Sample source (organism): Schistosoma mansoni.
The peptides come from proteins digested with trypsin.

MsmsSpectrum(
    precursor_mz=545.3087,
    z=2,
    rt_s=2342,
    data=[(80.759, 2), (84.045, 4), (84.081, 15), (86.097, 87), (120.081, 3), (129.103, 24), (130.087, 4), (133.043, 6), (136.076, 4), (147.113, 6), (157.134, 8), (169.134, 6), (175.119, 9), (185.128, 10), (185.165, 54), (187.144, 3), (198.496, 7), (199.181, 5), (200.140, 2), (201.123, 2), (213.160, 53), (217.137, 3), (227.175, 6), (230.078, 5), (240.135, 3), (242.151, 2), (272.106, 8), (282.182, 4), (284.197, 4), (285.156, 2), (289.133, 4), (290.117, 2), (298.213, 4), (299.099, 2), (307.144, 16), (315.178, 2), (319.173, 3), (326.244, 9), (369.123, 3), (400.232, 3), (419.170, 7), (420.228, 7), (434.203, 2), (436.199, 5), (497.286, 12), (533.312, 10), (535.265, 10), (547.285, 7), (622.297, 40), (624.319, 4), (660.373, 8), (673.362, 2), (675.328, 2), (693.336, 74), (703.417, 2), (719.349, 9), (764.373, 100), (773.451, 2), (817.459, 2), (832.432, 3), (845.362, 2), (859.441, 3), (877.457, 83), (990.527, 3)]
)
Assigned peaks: 175.119 y1, 436.199 y3, 535.265 y4, 622.297 y5, 693.336 y6, 764.373 y7, 877.457 y8, 213.160 b2, 326.244 b3, 419.170 y3-NH3, 675.328 y6-H2O, 859.441 y8-H2O, 185.165 a2, 157.134 LA-CO internal, 185.128 LA internal, 199.181 LL-CO internal, 227.175 LL internal, 298.213 LLA internal, 86.097 imm L/I, 133.043 imm C(cam)
Hits:
1. VLLAASVC[+57.0215]TR	99%
Mods: carbamidomethylation on C8
Precursor error: +1.5 ppm
Share of listed intensity explained: 72%
Cleavages seen: 7 of 9
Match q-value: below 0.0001
Protein: Coatomer subunit delta (A0A5K4F7M2)
Location: 2-11
Residues the ladder does not order: V1-L2, C8-T9